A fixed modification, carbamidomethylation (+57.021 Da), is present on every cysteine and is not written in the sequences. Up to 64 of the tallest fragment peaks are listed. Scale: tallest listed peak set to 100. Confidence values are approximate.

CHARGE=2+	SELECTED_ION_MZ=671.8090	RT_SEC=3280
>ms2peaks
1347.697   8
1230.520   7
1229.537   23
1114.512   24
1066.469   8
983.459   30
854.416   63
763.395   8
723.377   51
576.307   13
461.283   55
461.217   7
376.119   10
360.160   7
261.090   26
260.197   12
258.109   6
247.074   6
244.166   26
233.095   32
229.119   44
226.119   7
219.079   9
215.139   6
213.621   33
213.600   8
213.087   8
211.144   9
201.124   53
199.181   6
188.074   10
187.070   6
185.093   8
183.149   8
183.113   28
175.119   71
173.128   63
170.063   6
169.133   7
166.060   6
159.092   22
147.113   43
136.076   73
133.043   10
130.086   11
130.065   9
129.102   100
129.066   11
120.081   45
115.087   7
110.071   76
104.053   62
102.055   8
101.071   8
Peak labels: 175.119 = y1 +R, 461.283 = y4 +GTK, 576.307 = y5 +D, 723.377 = y6 +F, 854.416 = y7 +M, 983.459 = y8 +E, 1114.512 = y9 +M, 1229.537 = y10 +D, 229.119 = b2 +ID, 360.160 = b3 +M, 201.124 = a2, 219.079 = internal-DM-CO, 233.095 = internal-ME-CO, 247.074 = internal-DM, 261.090 = internal-ME, 376.119 = internal-DME, 102.055 = imm. E, 104.053 = imm. M, 120.081 = imm. F
Peptide: IDMEMFDGTKR, very high
PTMs: none
Chemical formula: C56H91N15O19S2
Precursor mass error: -1.7 ppm
Explained intensity: 48%
Backbone bonds with an ion: 8 of 10
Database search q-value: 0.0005
From protein: Fibrinogen C-terminal domain-containing protein (DPMN_184616, A0A9D4I6J8)
Protein positions: 284-294
Order not shown by the fragments: G8-K10

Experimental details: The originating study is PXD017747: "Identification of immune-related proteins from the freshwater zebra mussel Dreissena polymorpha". Source species: Dreissena polymorpha. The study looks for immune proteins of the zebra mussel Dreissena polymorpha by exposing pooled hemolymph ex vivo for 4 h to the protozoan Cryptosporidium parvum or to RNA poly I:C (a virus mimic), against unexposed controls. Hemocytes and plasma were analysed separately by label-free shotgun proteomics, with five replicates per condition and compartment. The peptides result from digestion with trypsin. Acquired on Q Exactive HF.